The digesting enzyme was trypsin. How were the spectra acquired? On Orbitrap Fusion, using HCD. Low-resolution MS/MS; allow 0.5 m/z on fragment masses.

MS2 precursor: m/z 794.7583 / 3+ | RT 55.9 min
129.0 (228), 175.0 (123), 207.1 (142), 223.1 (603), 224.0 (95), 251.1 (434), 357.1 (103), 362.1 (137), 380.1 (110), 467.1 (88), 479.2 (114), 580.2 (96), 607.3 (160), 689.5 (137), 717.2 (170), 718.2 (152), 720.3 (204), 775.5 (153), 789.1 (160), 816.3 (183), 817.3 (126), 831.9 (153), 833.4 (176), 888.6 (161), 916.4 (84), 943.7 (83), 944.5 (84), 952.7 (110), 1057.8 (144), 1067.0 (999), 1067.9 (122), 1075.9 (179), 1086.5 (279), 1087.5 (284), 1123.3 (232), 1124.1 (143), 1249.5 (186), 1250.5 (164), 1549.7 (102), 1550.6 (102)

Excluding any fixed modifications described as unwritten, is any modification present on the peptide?
None.

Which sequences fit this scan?
  HIEVQILGDKYGNVVHLYER 99%

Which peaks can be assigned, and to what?
175.0 y1; 467.1 y3; 580.2 y4; 717.2 y5; 816.3 y6; 1086.5 y9; 1249.5 y10; 689.5 y11 2+; 1549.7 y13; 775.5 y13 2+; 831.9 y14 2+; 888.6 y15 2+; 952.7 y16 2+; 1067.0 y18 2+; 1123.3 y19 2+; 251.1 b2; 380.1 b3; 479.2 b4; 607.3 b5; 720.3 b6; 362.1 b3-H2O; 223.1 a2; 833.4 b7 or b15 2+; 789.1 prec-H2O 3+; 1250.5 y10 M+1; 1550.6 y13 M+1

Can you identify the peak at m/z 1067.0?
m/z 1067.0 is labelled y18 2+, which refers to the last 18 residues (EVQILGDKYGNVVHLYER), charge 2+.